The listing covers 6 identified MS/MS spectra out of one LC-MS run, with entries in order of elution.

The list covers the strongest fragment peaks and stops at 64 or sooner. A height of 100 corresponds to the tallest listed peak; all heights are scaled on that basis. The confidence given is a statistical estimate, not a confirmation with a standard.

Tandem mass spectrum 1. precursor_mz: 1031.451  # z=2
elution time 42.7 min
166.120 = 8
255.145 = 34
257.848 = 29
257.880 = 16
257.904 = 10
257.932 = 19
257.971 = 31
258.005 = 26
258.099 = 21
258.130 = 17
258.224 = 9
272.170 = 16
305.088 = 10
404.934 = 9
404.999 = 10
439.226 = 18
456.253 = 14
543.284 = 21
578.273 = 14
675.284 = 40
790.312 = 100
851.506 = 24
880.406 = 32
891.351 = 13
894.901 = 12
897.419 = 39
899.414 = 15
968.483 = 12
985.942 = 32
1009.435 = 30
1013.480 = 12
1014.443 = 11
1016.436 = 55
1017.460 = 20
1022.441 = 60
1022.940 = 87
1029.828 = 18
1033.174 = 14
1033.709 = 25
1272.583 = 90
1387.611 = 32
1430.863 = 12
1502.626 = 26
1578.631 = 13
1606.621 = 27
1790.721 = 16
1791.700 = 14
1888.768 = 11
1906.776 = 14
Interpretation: SGC[+57.0215]VRDDTYQSYSSPSPR
Certainty: 99%
Elemental formula: C84H128N26O33S
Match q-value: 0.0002
Residues the ladder does not order: S1-C3, V4-R5, Y9-Q10, S11-S13, P15-S16, P17-R18
Fragment annotation:
166.120 = 8 ?
255.145 = 34 y(2)-NH3
257.848 = 29 ?
257.880 = 16 ?
257.904 = 10 ?
257.932 = 19 ?
257.971 = 31 ?
258.005 = 26 ?
258.099 = 21 ?
258.130 = 17 ?
258.224 = 9 ?
272.170 = 16 y(2)
305.088 = 10 b(3)
404.934 = 9 ?
404.999 = 10 ?
439.226 = 18 y(4)-NH3
456.253 = 14 y(4)
543.284 = 21 y(5)
578.273 = 14 ?
675.284 = 40 b(6)
790.312 = 100 b(7)
851.506 = 24 ?
880.406 = 32 y(8)
891.351 = 13 b(8)
894.901 = 12 ?
897.419 = 39 ?
899.414 = 15 ?
968.483 = 12 ?
985.942 = 32 ?
1009.435 = 30 ?
1013.480 = 12 ?
1014.443 = 11 ?
1016.436 = 55 ?
1017.460 = 20 ?
1022.441 = 60 parent-H2O++
1022.940 = 87 parent-NH3++
1029.828 = 18 ?
1033.174 = 14 ?
1033.709 = 25 ?
1272.583 = 90 y(11)
1387.611 = 32 y(12)
1430.863 = 12 ?
1502.626 = 26 y(13)
1578.631 = 13 a(14)
1606.621 = 27 b(14)
1790.721 = 16 b(16)
1791.700 = 14 ?
1888.768 = 11 ?
1906.776 = 14 ?

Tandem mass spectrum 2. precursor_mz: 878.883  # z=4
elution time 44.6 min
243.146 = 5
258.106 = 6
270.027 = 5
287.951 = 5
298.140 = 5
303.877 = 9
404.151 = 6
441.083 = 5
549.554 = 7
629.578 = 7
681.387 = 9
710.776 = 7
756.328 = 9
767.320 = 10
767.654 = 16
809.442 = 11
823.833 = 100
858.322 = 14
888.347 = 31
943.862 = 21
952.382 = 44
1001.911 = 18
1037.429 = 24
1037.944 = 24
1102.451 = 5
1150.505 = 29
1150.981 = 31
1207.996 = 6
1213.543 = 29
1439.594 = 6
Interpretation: INKPEVQC[+57.0215]EDPEAVQEPESC[+57.0215]SEHRAEC[+57.0215]ER
Certainty: 90%
Elemental formula: C140H222N44O56S3
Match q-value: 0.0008
Residues the ladder does not order: I1-V6, C8-E9, P11-E12, P17-E18, S19-R29
Fragment annotation:
243.146 = 5 ?
258.106 = 6 int. QE
270.027 = 5 ?
287.951 = 5 ?
298.140 = 5 int. PEA
303.877 = 9 ?
404.151 = 6 ?
441.083 = 5 ?
549.554 = 7 y(13)+++
629.578 = 7 ?
681.387 = 9 b(6)
710.776 = 7 y(11)++
756.328 = 9 ?
767.320 = 10 y(19)+++
767.654 = 16 y(19)+++ isotope
809.442 = 11 b(7)
823.833 = 100 y(13)++
858.322 = 14 ?
888.347 = 31 y(14)++
943.862 = 21 y(15)-NH3++
952.382 = 44 y(15)++
1001.911 = 18 y(16)++
1037.429 = 24 y(17)++
1037.944 = 24 ?
1102.451 = 5 ?
1150.505 = 29 ?
1150.981 = 31 ?
1207.996 = 6 y(20)++
1213.543 = 29 b(10)
1439.594 = 6 ?

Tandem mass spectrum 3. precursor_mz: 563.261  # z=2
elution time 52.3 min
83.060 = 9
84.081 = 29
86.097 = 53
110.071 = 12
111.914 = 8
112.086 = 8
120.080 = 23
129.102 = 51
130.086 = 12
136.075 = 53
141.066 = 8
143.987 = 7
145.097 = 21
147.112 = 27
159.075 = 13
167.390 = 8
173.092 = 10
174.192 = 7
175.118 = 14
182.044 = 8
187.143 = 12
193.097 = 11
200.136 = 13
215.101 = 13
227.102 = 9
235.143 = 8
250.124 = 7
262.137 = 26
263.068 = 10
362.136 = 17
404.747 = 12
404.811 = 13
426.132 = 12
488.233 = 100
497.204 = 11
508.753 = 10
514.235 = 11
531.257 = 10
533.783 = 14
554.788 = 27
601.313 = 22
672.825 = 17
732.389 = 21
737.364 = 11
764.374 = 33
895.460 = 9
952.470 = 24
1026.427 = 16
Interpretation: VDM[+15.9949]YLPEDK
Certainty: 99%
Elemental formula: C49H76N10O18S
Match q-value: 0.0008
Residues the ladder does not order: P6-E7
Fragment annotation:
83.060 = 9 ?
84.081 = 29 immonium K-NH3
86.097 = 53 immonium L/I
110.071 = 12 ?
111.914 = 8 ?
112.086 = 8 ?
120.080 = 23 ?
129.102 = 51 y(1)-H2O
130.086 = 12 y(1)-NH3
136.075 = 53 immonium Y
141.066 = 8 ?
143.987 = 7 ?
145.097 = 21 ?
147.112 = 27 y(1)
159.075 = 13 ?
167.390 = 8 ?
173.092 = 10 ?
174.192 = 7 ?
175.118 = 14 ?
182.044 = 8 ?
187.143 = 12 ?
193.097 = 11 ?
200.136 = 13 ?
215.101 = 13 b(2)
227.102 = 9 int. PE
235.143 = 8 ?
250.124 = 7 ?
262.137 = 26 y(2)
263.068 = 10 int. DM[+15.9949]
362.136 = 17 b(3)
404.747 = 12 ?
404.811 = 13 ?
426.132 = 12 int. DM[+15.9949]Y
488.233 = 100 y(4)
497.204 = 11 ?
508.753 = 10 ?
514.235 = 11 ?
531.257 = 10 parent-CH4SO++
533.783 = 14 ?
554.788 = 27 ?
601.313 = 22 y(5)
672.825 = 17 ?
732.389 = 21 ?
737.364 = 11 ?
764.374 = 33 y(6)
895.460 = 9 ?
952.470 = 24 ?
1026.427 = 16 y(8)

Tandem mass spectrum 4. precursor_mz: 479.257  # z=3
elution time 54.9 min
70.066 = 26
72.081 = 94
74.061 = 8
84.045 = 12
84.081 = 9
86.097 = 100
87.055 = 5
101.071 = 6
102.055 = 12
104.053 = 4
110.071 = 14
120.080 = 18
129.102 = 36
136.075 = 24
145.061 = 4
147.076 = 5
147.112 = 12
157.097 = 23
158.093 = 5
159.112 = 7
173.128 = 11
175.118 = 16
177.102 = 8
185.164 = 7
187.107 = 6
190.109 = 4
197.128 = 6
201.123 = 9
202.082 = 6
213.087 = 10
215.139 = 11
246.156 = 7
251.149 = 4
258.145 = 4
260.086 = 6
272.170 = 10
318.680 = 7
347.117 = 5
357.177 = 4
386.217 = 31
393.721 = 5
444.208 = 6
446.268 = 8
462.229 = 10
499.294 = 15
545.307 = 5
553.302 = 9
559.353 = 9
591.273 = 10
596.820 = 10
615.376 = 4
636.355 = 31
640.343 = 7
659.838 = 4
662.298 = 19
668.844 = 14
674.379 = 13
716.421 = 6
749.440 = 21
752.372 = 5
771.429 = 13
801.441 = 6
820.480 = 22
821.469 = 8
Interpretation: VGSSGDIALHLNPR
Certainty: 90%
Elemental formula: C61H102N20O20
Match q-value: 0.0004
Residues the ladder does not order: G5-I7
Fragment annotation:
70.066 = 26 immonium P
72.081 = 94 immonium V
74.061 = 8 ?
84.045 = 12 ?
84.081 = 9 ?
86.097 = 100 immonium L/I
87.055 = 5 immonium N
101.071 = 6 ?
102.055 = 12 ?
104.053 = 4 ?
110.071 = 14 immonium H
120.080 = 18 ?
129.102 = 36 a(2)
136.075 = 24 ?
145.061 = 4 int. GS
147.076 = 5 ?
147.112 = 12 ?
157.097 = 23 b(2)
158.093 = 5 y(1)-NH3
159.112 = 7 ?
173.128 = 11 ?
175.118 = 16 y(1)
177.102 = 8 ?
185.164 = 7 ?
187.107 = 6 ?
190.109 = 4 ?
197.128 = 6 ?
201.123 = 9 ?
202.082 = 6 ?
213.087 = 10 ?
215.139 = 11 ?
246.156 = 7 ?
251.149 = 4 int. LH
258.145 = 4 ?
260.086 = 6 int. SGD
272.170 = 10 y(2)
318.680 = 7 y(5)++
347.117 = 5 int. SSGD
357.177 = 4 int. GDIA
386.217 = 31 y(3)
393.721 = 5 ?
444.208 = 6 ?
446.268 = 8 ?
462.229 = 10 ?
499.294 = 15 y(4)
545.307 = 5 ?
553.302 = 9 y(10)++
559.353 = 9 ?
591.273 = 10 ?
596.820 = 10 y(11)++
615.376 = 4 ?
636.355 = 31 y(5)
640.343 = 7 y(12)++
659.838 = 4 y(13)-H2O++
662.298 = 19 ?
668.844 = 14 y(13)++
674.379 = 13 ?
716.421 = 6 ?
749.440 = 21 y(6)
752.372 = 5 ?
771.429 = 13 ?
801.441 = 6 ?
820.480 = 22 y(7)
821.469 = 8 ?

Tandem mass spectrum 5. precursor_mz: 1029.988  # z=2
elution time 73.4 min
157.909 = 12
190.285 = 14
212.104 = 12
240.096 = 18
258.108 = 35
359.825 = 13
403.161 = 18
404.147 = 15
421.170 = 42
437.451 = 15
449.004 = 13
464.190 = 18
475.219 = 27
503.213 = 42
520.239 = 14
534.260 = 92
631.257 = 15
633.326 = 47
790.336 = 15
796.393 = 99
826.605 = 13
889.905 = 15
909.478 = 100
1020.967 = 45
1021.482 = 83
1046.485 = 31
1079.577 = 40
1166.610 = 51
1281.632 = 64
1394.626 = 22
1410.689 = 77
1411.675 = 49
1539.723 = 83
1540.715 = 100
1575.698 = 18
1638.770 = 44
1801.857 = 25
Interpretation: QEYVEEDSGIIYVGSTNR
Certainty: 99%
Elemental formula: C88H135N23O34
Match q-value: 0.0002
Residues the ladder does not order: Q1-E2, G9-I10, G14-R18
Fragment annotation:
157.909 = 12 ?
190.285 = 14 ?
212.104 = 12 ?
240.096 = 18 b(2)-H2O
258.108 = 35 b(2)
359.825 = 13 ?
403.161 = 18 b(3)-H2O
404.147 = 15 b(3)-NH3
421.170 = 42 b(3)
437.451 = 15 ?
449.004 = 13 ?
464.190 = 18 ?
475.219 = 27 ?
503.213 = 42 b(4)-NH3
520.239 = 14 b(4)
534.260 = 92 y(5)
631.257 = 15 ?
633.326 = 47 y(6)
790.336 = 15 ?
796.393 = 99 y(7)
826.605 = 13 ?
889.905 = 15 ?
909.478 = 100 y(8)
1020.967 = 45 parent-H2O++
1021.482 = 83 ?
1046.485 = 31 ?
1079.577 = 40 y(10)
1166.610 = 51 y(11)
1281.632 = 64 y(12)
1394.626 = 22 ?
1410.689 = 77 y(13)
1411.675 = 49 ?
1539.723 = 83 y(14)
1540.715 = 100 y(14) isotope
1575.698 = 18 ?
1638.770 = 44 y(15)
1801.857 = 25 y(16)

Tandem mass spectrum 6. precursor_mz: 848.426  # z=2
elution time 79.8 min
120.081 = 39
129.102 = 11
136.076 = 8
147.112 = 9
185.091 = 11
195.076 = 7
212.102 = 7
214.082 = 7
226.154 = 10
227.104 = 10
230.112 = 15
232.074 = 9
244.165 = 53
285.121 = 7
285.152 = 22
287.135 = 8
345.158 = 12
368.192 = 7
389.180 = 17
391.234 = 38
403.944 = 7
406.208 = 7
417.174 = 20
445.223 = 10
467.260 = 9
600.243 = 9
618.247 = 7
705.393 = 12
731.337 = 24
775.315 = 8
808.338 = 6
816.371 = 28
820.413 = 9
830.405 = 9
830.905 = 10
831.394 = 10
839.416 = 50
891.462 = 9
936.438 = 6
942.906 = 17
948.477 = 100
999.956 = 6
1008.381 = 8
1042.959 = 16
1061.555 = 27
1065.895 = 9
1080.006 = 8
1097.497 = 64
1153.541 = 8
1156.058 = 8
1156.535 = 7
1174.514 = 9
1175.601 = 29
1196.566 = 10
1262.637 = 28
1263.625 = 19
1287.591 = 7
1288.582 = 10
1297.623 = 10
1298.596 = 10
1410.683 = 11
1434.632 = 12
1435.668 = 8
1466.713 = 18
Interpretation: QTGFSNLGADNSIFPK
Certainty: 90%
Elemental formula: C75H114N20O25
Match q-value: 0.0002
Residues the ladder does not order: Q1-T2, N11-I13
Fragment annotation:
120.081 = 39 immonium F
129.102 = 11 y(1)-H2O
136.076 = 8 ?
147.112 = 9 y(1)
185.091 = 11 ?
195.076 = 7 ?
212.102 = 7 b(2)-H2O
214.082 = 7 ?
226.154 = 10 y(2)-H2O
227.104 = 10 ?
230.112 = 15 b(2)
232.074 = 9 ?
244.165 = 53 y(2)
285.121 = 7 ?
285.152 = 22 int. NLG
287.135 = 8 b(3)
345.158 = 12 ?
368.192 = 7 ?
389.180 = 17 ?
391.234 = 38 y(3)
403.944 = 7 ?
406.208 = 7 ?
417.174 = 20 b(4)-NH3
445.223 = 10 ?
467.260 = 9 ?
600.243 = 9 ?
618.247 = 7 b(6)-NH3
705.393 = 12 y(6)
731.337 = 24 b(7)-NH3
775.315 = 8 ?
808.338 = 6 ?
816.371 = 28 ?
820.413 = 9 y(7)
830.405 = 9 ?
830.905 = 10 ?
831.394 = 10 ?
839.416 = 50 parent-H2O++
891.462 = 9 y(8)
936.438 = 6 ?
942.906 = 17 ?
948.477 = 100 y(9)
999.956 = 6 ?
1008.381 = 8 ?
1042.959 = 16 ?
1061.555 = 27 y(10)
1065.895 = 9 ?
1080.006 = 8 ?
1097.497 = 64 ?
1153.541 = 8 ?
1156.058 = 8 ?
1156.535 = 7 ?
1174.514 = 9 b(12)-H2O
1175.601 = 29 y(11)
1196.566 = 10 ?
1262.637 = 28 y(12)
1263.625 = 19 ?
1287.591 = 7 b(13)-H2O
1288.582 = 10 b(13)-NH3
1297.623 = 10 ?
1298.596 = 10 ?
1410.683 = 11 ?
1434.632 = 12 ?
1435.668 = 8 ?
1466.713 = 18 y(14)

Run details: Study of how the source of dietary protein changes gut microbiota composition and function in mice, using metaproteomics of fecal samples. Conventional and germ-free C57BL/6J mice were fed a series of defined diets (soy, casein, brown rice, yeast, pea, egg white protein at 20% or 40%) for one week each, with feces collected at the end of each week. Sample conditions: strain: C57BL/6J; material: feces; treatment: 20% casein protein diet. The peptides come from proteins digested with trypsin. The measurements used Q Exactive HF as the mass spectrometer and HCD for fragmentation.